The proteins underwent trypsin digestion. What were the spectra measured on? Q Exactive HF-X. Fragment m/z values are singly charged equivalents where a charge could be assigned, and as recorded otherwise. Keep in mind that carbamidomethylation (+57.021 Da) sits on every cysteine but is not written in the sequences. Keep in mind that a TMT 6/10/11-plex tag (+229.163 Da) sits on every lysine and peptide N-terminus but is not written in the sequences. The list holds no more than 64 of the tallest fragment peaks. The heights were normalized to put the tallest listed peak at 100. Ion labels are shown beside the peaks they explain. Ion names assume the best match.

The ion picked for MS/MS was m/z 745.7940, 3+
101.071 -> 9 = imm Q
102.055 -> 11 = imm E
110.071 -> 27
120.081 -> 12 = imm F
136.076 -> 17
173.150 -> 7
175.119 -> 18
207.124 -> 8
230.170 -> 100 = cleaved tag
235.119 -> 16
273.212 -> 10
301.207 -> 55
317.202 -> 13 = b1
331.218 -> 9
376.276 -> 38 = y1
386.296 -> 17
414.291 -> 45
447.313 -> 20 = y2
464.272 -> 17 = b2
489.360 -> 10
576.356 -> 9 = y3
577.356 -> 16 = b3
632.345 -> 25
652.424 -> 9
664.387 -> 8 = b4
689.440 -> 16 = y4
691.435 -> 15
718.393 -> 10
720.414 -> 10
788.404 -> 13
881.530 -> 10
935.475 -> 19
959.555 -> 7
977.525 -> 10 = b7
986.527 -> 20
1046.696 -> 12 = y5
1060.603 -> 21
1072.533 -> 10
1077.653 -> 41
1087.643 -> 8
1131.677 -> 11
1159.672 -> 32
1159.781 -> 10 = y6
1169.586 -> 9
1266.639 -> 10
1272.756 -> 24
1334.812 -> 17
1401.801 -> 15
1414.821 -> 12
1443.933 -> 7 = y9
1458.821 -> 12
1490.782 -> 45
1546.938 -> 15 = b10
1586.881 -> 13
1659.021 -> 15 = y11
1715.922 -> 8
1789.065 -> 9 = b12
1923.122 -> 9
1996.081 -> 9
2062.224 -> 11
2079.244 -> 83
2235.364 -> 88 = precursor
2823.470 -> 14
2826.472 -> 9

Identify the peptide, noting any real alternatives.
SFLSQGQVLKLEAK (99%)

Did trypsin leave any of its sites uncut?
1 (after K10).